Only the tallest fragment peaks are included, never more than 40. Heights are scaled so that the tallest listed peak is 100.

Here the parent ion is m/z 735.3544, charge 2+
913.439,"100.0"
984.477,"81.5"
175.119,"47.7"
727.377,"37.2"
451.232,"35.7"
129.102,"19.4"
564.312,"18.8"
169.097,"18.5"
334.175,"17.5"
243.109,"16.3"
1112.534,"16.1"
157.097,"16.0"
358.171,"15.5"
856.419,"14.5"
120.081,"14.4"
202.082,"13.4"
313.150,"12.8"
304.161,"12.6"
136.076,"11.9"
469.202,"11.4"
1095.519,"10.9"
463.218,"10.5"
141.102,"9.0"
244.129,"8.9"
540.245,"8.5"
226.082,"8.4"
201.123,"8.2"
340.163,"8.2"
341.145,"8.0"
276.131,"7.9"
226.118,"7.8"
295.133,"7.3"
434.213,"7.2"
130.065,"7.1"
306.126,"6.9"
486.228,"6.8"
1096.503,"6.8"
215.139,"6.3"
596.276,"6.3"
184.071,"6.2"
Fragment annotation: 175.119: y1 +R; 304.161: y2 +E; 451.232: y3 +F; 564.312: y4 +I; 727.377: y5 +Y; 856.419: y6 +E; 913.439: y7 +G; 984.477: y8 +A; 1112.534: y9 +Q; 157.097: b2 +VG; 244.129: b3 +S; 358.171: b4 +N; 486.228: b5 +Q; 1095.519: y9-17; 226.118: b3-18; 340.163: b4-18; 341.145: b4-17; 469.202: b5-17; 540.245: b6-17; 596.276: b7-18; 129.102: a2; 184.071: internal SN-18; 202.082: internal SN; 243.109: internal NQ; 463.218: internal GEYI; 120.081: imm. F; 136.076: imm. Y
Peptide call: VGSNQAGEYIFER
How sure: 99%
Mods: none; Elemental formula: C64H96N18O22; Mass error: -0.3 ppm; Explained intensity: 82%; Backbone bonds with an ion: 11 of 12; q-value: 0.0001; From protein: Methylmalonate-semialdehyde/malonate-semialdehyde dehydrogenase [acylating], mitochondrial (Aldh6a1, Q9EQ20); Location: 260-272; Organism: Mus musculus; Order not fixed by the main ion series: V1-G2

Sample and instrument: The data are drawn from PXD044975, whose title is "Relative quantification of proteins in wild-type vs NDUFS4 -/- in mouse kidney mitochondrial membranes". The sample is from Mus musculus. Recorded for this sample: material: kidney mitochondrial membranes; genotype: Ndufs4 knockout (-/-); health: Leigh syndrome model; time: age 4-5 weeks. The proteins underwent trypsin digestion. The instrument was Q Exactive HF, and the fragmentation method was HCD.